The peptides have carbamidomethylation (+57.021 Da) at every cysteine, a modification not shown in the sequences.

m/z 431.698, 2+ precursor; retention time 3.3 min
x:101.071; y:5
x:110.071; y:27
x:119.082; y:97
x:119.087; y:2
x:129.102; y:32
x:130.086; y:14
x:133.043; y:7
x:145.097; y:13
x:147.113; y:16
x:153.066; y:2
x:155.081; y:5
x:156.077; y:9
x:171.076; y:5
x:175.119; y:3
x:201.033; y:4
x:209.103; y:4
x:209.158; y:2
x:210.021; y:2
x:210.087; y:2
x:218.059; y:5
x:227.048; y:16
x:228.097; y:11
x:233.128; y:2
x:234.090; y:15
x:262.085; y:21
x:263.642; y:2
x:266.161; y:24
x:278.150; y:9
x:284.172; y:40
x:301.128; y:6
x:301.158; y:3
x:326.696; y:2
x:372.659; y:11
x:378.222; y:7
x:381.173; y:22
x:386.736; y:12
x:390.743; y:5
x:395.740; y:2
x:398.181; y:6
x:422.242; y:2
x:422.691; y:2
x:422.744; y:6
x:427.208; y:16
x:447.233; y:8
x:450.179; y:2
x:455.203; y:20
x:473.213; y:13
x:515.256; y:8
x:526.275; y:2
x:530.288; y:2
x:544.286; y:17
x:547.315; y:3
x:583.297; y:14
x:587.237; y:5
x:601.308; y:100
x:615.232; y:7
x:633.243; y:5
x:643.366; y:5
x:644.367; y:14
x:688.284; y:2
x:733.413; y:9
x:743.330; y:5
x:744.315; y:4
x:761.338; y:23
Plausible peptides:
  TCGPYHK (confidence 99%)
PTMs: only the fixed ones; Elemental formula: C37H55N11O11S; Bond coverage: 6 of 6; Protein's organism: Homo sapiens; Order not shown by the fragments: none
Peak identities:
147.11 y1
284.17 y2
447.23 y3
544.29 y4
601.31 y5
301.16 y5(2+)
761.34 y6
381.17 y6(2+)
262.09 b2
129.10 y1-H2O
130.09 y1-NH3
266.16 y2-H2O
526.28 y4-H2O
744.32 y6-NH3
372.66 y6-NH3(2+)
234.09 a2
422.69 prec-H2O(2+)
155.08 int(GP)
218.06 int(CG)
301.13 int(YH)
398.18 int(PYH)
455.20 int(GPYH)
110.07 imm H
133.04 imm C(cam)

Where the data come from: Taxonomy: Homo sapiens. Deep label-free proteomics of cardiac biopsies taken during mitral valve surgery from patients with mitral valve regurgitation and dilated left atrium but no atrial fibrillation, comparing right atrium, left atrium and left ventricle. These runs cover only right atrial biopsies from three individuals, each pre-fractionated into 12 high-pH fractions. Conditions of this sample: material: right atrium biopsy; clinical group: mitral valve regurgitation; fraction: 10. The protease used was trypsin. Acquisition details: instrument Q Exactive, fragmentation HCD.